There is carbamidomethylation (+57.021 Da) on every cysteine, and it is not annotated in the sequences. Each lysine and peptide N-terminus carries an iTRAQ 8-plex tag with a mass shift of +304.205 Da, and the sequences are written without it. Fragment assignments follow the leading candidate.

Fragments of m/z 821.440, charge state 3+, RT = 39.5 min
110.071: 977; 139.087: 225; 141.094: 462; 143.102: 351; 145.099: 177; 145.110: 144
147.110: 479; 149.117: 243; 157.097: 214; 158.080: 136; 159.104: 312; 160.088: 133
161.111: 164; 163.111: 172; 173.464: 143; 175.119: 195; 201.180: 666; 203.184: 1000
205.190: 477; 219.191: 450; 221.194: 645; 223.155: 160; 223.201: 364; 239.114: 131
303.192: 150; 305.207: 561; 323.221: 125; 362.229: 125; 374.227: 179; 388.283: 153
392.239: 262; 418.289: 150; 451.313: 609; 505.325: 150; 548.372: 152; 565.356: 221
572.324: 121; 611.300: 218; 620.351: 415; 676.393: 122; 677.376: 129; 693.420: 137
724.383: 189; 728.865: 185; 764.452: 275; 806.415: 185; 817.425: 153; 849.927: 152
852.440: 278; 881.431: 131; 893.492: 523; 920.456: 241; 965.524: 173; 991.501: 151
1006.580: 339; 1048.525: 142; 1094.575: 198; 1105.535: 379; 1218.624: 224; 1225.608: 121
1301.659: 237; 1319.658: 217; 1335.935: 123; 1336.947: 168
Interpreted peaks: y1 +K at 451.313; y2 +N at 565.356; y3 +Q at 693.420; y4 +A at 764.452; y5 +E at 893.492; y6 +I at 1006.580; y7++ +H at 572.324; b1 +S at 392.239; b2 +I at 505.325; b3 +D at 620.351; b4 +G at 677.376; b5 +E at 806.415; b6 +N at 920.456; b7 +A at 991.501; b8 +G at 1048.525; b9 +G at 1105.535; b10 +L at 1218.624; b11 +T at 1319.658; b12++ +H at 728.865; b14++ +IE at 849.927; y3-NH3 at 676.393; b11-H2O at 1301.659; imm H at 110.071
Putative peptide: SIDGENAGGLTHIEAQNK
Confidence: very high
Matched intensity: 37% | Bond coverage: 17 of 17 | Cleavage: one end was not made by the enzyme

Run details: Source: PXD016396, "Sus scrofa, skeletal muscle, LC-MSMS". The sample derives from Sus scrofa domesticus. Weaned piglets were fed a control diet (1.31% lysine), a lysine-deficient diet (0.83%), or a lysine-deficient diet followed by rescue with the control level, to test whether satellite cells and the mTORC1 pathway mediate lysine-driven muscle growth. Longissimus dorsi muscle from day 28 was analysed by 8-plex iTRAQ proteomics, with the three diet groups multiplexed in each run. The sample: run type: fraction series; strain: Duroc x Landrace x Large White crossbred; material: longissimus dorsi skeletal muscle; multiplexed diets: control (1.31% lysine), lysine deficiency (0.83% lysine), lysine rescue, pooled reference; fraction: 8. The sample was digested using trypsin. Note that the data were acquired on Orbitrap Fusion with HCD fragmentation.